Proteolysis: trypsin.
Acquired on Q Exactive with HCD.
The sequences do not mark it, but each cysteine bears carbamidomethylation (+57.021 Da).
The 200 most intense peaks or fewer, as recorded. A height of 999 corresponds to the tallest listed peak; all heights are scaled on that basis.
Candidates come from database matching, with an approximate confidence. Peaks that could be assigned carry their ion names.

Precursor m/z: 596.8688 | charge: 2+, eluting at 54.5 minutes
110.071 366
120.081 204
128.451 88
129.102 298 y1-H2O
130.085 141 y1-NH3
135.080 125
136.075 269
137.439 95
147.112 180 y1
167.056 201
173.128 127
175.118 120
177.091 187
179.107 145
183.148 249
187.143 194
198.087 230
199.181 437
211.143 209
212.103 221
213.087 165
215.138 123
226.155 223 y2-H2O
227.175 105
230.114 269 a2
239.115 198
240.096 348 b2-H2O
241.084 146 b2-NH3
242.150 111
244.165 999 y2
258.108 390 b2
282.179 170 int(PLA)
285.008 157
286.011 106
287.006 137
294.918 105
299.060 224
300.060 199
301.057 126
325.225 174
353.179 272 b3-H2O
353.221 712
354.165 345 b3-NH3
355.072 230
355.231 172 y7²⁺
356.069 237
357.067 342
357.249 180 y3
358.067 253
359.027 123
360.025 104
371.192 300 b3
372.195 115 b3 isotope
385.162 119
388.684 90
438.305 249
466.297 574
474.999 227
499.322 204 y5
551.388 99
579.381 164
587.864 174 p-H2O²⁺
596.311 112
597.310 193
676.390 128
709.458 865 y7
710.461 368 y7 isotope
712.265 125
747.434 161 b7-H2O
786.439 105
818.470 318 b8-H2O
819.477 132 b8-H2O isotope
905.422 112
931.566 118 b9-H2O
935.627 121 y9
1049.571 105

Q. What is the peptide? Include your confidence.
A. QELLPLAALPK
Confidence: confident, 99%

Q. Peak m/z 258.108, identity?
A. m/z 258.108 is b2: the first 2 residues (QE), charge 1+.

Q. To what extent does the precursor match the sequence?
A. Calculation gives m/z 596.8686, hence an error of +0.3 ppm.

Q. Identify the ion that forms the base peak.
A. At m/z 244.165: y2, corresponding to the last 2 residues (PK), charge 1+.